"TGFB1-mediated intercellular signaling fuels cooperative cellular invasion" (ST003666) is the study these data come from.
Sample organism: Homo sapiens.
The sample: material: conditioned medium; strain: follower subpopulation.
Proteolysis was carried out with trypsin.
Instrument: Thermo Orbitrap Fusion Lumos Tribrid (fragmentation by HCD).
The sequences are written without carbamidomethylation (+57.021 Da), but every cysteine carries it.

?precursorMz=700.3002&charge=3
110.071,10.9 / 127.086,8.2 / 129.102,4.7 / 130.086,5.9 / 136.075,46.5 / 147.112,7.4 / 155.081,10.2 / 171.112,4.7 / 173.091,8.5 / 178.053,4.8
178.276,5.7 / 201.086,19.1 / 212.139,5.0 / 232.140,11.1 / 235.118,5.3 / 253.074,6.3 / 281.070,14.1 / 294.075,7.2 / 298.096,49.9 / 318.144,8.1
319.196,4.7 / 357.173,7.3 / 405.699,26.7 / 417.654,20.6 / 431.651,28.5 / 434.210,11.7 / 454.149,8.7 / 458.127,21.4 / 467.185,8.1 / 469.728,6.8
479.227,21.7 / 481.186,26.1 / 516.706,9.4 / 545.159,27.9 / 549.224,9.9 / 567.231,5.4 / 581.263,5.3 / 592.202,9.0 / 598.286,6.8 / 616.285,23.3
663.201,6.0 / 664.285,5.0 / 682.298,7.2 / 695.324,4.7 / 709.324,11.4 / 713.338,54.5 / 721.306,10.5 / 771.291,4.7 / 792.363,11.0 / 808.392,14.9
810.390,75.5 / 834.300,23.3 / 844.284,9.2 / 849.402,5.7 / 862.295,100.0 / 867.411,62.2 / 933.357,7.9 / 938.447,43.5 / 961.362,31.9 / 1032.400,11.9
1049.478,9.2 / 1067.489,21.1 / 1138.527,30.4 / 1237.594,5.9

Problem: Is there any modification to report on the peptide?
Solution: No reportable modification.

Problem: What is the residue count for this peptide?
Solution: 19 amino acid residues.

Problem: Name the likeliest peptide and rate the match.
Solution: CHCSPGYVAEAGPPHCTAK (confidence 99%)

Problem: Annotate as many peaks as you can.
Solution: imm(H) = 110.071; int. PG-CO = 127.086; y1-H2O = 129.102; y1-NH3 = 130.086; imm(Y) = 136.075; y1 = 147.112; int. PG = 155.081; int. VA = 171.112; int. TA = 173.091; int. AE = 201.086; int. PH = 235.118; b2 = 298.096; int. PGY = 318.144; y3 = 319.196; y6^2+ = 357.173; y7^2+ = 405.699; b7^2+ = 431.651; y8^2+ = 434.210; b3 = 458.127; y9^2+ = 469.728; y4 = 479.227; b8^2+ = 481.186; b9^2+ = 516.706; b4 = 545.159; int. PHCTA = 567.231; y5 = 616.285; int. PPHCTA = 664.285; y6-H2O = 695.324; y6 = 713.338; y7 = 810.390; a7 = 834.300; b7-H2O = 844.284; y8-H2O = 849.402; b7 = 862.295; y8 = 867.411; y9 = 938.447; b8 = 961.362; b9 = 1032.400; y10-H2O = 1049.478; y10 = 1067.489; y11 = 1138.527; y12 = 1237.594